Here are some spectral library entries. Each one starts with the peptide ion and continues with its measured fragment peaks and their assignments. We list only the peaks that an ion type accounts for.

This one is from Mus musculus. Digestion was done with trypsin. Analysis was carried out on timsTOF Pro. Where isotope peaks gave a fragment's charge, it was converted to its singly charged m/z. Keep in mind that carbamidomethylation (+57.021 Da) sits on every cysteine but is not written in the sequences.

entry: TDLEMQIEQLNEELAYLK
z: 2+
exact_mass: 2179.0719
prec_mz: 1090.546
ms2:
- [330.162, 24, "b3"]
- [423.260, 18, "y3"]
- [459.208, 59, "b4"]
- [494.297, 35, "y4"]
- [590.242, 58, "b5"]
- [701.285, 30, "b6-17"]
- [718.306, 100, "b6"]
- [813.378, 19, "b7-18"]
- [831.394, 93, "b7"]
- [960.438, 12, "b8"]
- [979.509, 61, "y8"]
- [1220.650, 22, "y10"]
- [1349.686, 52, "y11"]
ID confidence: 99%